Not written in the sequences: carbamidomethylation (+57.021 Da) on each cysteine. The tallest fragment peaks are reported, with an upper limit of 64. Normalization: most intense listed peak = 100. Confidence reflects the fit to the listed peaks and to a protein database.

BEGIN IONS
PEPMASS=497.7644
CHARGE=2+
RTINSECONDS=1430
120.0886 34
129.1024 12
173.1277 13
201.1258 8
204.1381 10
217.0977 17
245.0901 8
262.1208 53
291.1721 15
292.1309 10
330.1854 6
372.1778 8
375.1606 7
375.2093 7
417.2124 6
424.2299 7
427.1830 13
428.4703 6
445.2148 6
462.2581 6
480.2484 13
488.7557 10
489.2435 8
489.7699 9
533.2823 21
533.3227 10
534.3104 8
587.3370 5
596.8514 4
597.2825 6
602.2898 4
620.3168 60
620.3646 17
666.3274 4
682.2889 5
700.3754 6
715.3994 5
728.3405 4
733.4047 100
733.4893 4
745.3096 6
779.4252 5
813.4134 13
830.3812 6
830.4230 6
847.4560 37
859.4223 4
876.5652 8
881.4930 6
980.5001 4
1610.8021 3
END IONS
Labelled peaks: 733.4047 [y(7)]; 620.3168 [y(6)]; 262.1208 [b(2)]; 847.4560 [y(8)]; 533.2823 [y(5)]; 291.1721 [y(3)]; 173.1277 [internal LS-CO]; 129.1024 [y(1)-H2O]; 204.1381 [y(2)]; 488.7557 [parent-H2O++]; 201.1258 [internal LS]; 245.0901 [b(2)-NH3]; 489.2435 [parent-NH3++]; 424.2299 [y(8)++]; 375.2093 [b(3)]; 830.4230 [y(8)-NH3]; 445.2148 [b(4)-NH3]; 715.3994 [y(7)-H2O]
Peptide matches:
1) FNLSLESGK	99%
Calculated mass: 993.5131 Da
Precursor mass error: +1.1 ppm
Explained intensity: 59%
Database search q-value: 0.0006
Measured neutral mass: 993.514 Da
Order taken from the database: L5-E6, G8-K9

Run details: Sample origin: Opisthorchis viverrini. The study characterises the proteome of the larger extracellular vesicles (microvesicles pelleting at 15,000 g) released by the liver fluke Opisthorchis viverrini. Vesicles were split into surface-exposed peptides, luminal cargo and membrane-associated proteins, and each fraction was analysed by LC-MS/MS. Sample conditions: material: extracellular vesicles pelleting at 15,000 g (microvesicles); extract: EV cargo (luminal) proteins. Protease used: trypsin. The data come from TripleTOF 6600.